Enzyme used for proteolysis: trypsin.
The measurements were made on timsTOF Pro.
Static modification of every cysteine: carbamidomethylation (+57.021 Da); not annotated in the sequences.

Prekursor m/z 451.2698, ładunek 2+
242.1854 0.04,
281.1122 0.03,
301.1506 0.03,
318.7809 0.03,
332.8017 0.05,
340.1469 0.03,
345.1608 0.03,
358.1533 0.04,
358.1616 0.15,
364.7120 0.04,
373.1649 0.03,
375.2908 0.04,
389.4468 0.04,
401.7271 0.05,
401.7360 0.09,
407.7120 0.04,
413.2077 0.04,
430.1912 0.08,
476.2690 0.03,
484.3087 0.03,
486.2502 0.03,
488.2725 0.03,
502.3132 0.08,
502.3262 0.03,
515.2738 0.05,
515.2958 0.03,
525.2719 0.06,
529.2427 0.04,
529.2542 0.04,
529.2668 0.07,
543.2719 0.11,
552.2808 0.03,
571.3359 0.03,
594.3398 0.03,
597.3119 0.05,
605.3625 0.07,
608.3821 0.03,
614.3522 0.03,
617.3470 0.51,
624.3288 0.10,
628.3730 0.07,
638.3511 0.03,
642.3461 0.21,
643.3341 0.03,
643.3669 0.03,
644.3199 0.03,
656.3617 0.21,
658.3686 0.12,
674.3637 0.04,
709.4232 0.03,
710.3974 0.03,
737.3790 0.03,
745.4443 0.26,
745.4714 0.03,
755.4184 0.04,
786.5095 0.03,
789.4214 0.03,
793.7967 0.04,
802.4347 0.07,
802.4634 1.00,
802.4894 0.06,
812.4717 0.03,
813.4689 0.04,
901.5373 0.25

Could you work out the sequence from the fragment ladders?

The neutral mass is 900.525 Da for the 2+ precursor at m/z 451.2698.

The y ions, taken from the C-terminus, build up from water plus a proton (19.018):
y(n) 502.3262: +483.3084 = an unassigned stretch
y(n) 617.3470: +115.0208 = D
y(n) 745.4443: +128.0973 = K
y(n) 802.4634: +57.0191 = G
What is left from the last y ion to MH+: 99.07 = V

From the N-terminus, the b series, with one proton (1.007) as its origin:
b(n) 529.2668: +528.2595 = an unassigned stretch
b(n) 642.3461: +113.0793 = L/I
b(n) 755.4184: +113.0723 = L/I
Spacing between the final b ion and MH+ minus water: 128.10 = K

Given the precursor mass, the b ion at 529.2668 and the y ion at 502.3262 break bonds that are 129.05 apart: E

The matched peptide is VGKDELLK, calculated mass 900.528 Da. Note that the steps do not separate L from I.

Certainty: 99%
Peak annotations: 242.1854 y2-H2O, 301.1506 GKD internal, 340.1469 DEL-H2O internal, 358.1616 DEL internal, 364.7120 y6-NH3 2+, 401.7360 y7 2+, 430.1912 GKDE internal, 484.3087 y4-H2O, 502.3262 y4, 529.2668 b5, 614.3522 a6, 617.3470 y5, 624.3288 b6-H2O, 642.3461 b6, 745.4443 y6, 755.4184 b7, 802.4634 y7, 901.5373 precursor